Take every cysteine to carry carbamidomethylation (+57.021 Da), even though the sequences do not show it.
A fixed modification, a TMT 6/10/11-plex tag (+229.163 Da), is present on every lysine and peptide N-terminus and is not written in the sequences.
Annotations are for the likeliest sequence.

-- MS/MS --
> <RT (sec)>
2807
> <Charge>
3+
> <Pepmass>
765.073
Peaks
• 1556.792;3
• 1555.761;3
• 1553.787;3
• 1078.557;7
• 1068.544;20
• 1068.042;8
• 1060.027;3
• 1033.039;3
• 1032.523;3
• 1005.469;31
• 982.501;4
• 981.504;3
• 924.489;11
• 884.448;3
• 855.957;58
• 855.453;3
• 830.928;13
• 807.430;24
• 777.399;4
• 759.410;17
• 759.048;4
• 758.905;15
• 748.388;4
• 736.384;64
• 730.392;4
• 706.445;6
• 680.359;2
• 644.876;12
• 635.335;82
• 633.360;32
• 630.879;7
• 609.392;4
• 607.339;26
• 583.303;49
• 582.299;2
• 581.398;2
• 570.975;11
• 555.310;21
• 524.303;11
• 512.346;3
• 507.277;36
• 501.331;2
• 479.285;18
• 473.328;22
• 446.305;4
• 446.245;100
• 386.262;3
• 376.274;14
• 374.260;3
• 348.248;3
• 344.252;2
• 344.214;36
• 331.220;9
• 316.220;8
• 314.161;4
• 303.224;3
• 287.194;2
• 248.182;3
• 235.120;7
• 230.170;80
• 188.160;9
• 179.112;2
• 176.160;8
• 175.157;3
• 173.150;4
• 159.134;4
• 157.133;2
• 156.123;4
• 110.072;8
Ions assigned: b(2) (446.245), cleaved tag (230.170), y(11)^2 (855.957), b(3) (583.303), y(3) (633.360), y(6) (1005.469), y(10)^2 (807.430), y(2) (473.328), a(3) (555.310), y(9)^2+i (759.410), y(9)^2 (758.905), y(1) (376.274), b(11)^2 (830.928), b(8)^2 (644.876), y(12)^2 (924.489), y(11)^3 (570.975), b(1) (331.220), H immonium (110.072), internal-HP (235.120), internal-PPGPK (706.445), b(5) (777.399), internal-PGPK (609.392), y(8)^2 (730.392), y(4) (748.388), a(1) (303.224), b(4) (680.359)
Shortlist: {"TDHPPGPKPCDCPK": "confident"}
Modified residues: only the fixed ones; Calculated mass: 2292.1963 Da; Intensity explained: 57%; Bonds covered: 11 of 13; Residues whose order the peaks leave open: P7-K8, P9-C10

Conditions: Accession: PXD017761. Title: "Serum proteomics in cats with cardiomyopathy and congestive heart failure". The analysed material came from Felis catus. The study looks for serum protein biomarkers of feline primary cardiomyopathy with congestive heart failure. Serum from cats with cardiomyopathy and congestive heart failure, cats with asymptomatic cardiomyopathy and healthy cats was compared by TMT-based quantitative proteomics. Each run is a TMT sixplex pool of five samples plus a pooled internal standard. Experimental condition: material: serum. Digestion protease: trypsin. Analysis was carried out on Q Exactive.